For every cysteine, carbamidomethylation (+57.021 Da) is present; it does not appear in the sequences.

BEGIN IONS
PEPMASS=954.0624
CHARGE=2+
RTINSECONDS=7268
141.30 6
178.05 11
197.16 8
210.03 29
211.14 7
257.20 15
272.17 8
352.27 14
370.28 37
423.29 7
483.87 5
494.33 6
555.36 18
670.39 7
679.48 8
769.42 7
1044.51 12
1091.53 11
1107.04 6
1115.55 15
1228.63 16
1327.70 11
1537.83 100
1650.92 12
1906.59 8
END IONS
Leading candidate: KKIPLVLAQMDDLGIPR (99%)
Modifications: none
Calculated monoisotopic mass: 1906.1074 Da
Precursor error: +1.5 ppm
Bonds covered: 9 of 16
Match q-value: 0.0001
Order taken from the database: P4-L5, Q9-D11, L13-I15, P16-R17
Ions assigned: 211.14: int IP, 257.20: b2, 272.17: y2, 352.27: b3-H2O, 370.28: b3, 423.29: int IPLV, 494.33: int PLVLA, 555.36: y5, 670.39: y6, 679.48: b6, 769.42: y14²⁺, 1044.51: y9, 1115.55: y10, 1228.63: y11, 1327.70: y12, 1537.83: y14, 1650.92: y15

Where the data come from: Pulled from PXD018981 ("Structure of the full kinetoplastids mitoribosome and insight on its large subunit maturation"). Organisms in this study: Leishmania tarentolae and Trypanosoma cruzi cruzi. Proteins were digested with trypsin. MS instrument: Q Exactive.